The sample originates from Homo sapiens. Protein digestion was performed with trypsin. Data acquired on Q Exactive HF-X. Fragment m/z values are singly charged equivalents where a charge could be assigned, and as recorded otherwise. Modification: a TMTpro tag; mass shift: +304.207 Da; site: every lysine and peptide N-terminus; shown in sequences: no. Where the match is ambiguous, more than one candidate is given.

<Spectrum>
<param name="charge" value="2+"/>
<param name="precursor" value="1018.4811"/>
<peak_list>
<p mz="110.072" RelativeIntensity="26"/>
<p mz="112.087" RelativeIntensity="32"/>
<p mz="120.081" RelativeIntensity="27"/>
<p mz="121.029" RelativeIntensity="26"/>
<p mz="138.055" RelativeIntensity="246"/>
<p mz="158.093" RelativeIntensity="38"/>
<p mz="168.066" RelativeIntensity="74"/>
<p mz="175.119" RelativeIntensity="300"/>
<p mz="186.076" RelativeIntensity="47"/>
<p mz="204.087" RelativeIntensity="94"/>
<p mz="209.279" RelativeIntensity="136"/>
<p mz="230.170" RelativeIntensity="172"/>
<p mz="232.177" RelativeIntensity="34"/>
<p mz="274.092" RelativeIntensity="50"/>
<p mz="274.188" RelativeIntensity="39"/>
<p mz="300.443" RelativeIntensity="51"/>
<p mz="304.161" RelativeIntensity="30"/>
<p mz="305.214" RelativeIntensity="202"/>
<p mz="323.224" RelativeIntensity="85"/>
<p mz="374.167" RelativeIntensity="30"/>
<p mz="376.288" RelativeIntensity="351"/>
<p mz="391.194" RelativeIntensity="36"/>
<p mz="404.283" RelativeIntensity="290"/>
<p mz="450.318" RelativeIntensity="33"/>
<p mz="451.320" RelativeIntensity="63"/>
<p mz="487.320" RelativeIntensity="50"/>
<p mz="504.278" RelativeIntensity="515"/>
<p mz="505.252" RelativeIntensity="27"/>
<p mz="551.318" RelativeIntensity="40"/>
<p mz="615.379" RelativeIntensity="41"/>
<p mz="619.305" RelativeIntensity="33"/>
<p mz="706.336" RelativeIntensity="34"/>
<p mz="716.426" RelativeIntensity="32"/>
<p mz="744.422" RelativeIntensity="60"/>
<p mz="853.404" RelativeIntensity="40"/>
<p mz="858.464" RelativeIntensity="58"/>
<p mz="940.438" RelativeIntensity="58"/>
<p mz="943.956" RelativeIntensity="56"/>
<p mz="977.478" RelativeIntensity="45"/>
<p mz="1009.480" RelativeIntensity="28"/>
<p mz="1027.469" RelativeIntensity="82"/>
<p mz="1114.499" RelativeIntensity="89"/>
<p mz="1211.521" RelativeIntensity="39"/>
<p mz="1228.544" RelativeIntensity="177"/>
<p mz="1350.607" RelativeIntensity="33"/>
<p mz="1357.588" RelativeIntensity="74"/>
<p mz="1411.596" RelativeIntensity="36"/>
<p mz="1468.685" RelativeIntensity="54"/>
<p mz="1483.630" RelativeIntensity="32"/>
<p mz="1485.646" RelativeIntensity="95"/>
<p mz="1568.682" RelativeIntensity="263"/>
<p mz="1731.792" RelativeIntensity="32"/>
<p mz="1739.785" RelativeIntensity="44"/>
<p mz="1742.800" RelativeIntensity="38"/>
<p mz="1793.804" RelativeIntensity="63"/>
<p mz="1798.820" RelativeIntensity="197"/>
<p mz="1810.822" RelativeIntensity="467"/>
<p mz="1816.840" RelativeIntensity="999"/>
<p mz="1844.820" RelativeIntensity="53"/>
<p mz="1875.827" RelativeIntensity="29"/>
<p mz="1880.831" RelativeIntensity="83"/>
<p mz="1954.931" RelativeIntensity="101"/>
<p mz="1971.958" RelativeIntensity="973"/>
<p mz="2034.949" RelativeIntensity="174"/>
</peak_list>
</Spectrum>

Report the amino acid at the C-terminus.
R = arginine.

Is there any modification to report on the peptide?
Yes. Modification entry: oxidation on M2.

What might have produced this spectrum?
#1 VM(ox)QENSSSFSDLSER - 99%

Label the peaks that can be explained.
- 175.12: y1
- 304.16: y2
- 391.19: y3
- 504.28: y4
- 619.31: y5
- 706.34: y6
- 853.40: y7
- 940.44: y8
- 1027.47: y9
- 1114.50: y10
- 1228.54: y11
- 1357.59: y12
- 1485.65: y13
- 404.28: b1
- 551.32: b2
- 158.09: y1-NH3
- 374.17: y3-NH3
- 1211.52: y11-NH3
- 1568.68: y14-CH4SO
- 487.32: b2-CH4SO
- 615.38: b3-CH4SO
- 744.42: b4-CH4SO
- 858.46: b5-CH4SO
- 1468.69: b11-CH4SO
- 1844.82: b14-NH3
- 376.29: a1
- 112.09: imm. R-NH3
- 120.08: imm. F
- 305.21: cleaved tag

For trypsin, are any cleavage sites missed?
Zero.

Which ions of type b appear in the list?
b1 and b2.

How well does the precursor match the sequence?
With a calculated m/z of 1018.4817, the error comes to -0.6 ppm.

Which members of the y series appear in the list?
y1, y2, y3, y4, y5, y6, y7, y8, y9, y10, y11, y12 and y13.